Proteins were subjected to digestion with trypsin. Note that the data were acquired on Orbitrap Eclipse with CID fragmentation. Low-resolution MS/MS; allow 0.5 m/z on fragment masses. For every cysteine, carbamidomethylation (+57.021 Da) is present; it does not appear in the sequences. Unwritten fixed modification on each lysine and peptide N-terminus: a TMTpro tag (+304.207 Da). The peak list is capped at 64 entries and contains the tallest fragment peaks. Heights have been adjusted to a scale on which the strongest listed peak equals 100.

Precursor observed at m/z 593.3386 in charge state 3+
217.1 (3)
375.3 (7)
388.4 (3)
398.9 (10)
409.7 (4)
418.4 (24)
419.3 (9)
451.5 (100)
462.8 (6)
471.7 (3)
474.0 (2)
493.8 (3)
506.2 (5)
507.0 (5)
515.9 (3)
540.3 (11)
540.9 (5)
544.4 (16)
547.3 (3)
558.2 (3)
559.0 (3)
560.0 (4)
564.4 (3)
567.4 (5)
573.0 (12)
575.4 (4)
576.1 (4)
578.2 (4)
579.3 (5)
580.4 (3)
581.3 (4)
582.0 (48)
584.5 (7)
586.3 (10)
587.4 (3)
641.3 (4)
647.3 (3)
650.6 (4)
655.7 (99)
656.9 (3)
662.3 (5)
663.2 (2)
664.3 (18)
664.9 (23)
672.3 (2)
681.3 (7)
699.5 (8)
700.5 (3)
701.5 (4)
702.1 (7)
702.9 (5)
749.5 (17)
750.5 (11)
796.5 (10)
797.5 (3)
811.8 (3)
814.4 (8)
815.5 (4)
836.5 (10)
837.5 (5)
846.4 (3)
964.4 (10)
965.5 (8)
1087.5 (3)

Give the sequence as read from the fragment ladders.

With m/z 593.3386 and charge 3+, the precursor has a neutral mass of 1776.994 Da.

y ions read from the C-terminal end; the starting point is water plus a proton (19.018):
y1 451.5: +432.5 = K(+304.21)
y3 699.5: +248.0 = maybe F + T, or M(+15.99) + T; order not shown
y4 814.4: +114.9 = D
From the end of the y ladder to the whole peptide (MH+): 963.6 = residues not identified by this step

b ions: N-terminus first, starting mass one proton (1.007):
b1 418.4: +417.4 = L/I with the terminal +304.21
b3 586.3: +167.9 = maybe A + P; order not shown
b4 749.5: +163.2 = Y
b5 836.5: +87.0 = S
b6 964.4: +127.9 = Q

From these steps alone: L(167.9 Da)YSQD(248.0 Da)K. L = Leu or Ile.

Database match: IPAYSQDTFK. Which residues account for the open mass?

- PA: calculated 168.090, observed 167.9
- TF: calculated 248.116, observed 248.0
Total: 1776.991 Da calculated, 1776.994 Da from the precursor.

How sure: 99%
Labelled peaks:
451.5 → y1
699.5 → y3
814.4 → y4
418.4 → b1
586.3 → b3
749.5 → b4
836.5 → b5
964.4 → b6
540.3 → b7++
664.3 → b9++
796.5 → y4-H2O
582.0 → b8-H2O++
655.7 → b9-H2O++
419.3 → b1 M+1
587.4 → b3 M+1
700.5 → y3 M+1
815.5 → y4 M+1
837.5 → b5 M+1
965.5 → b6 M+1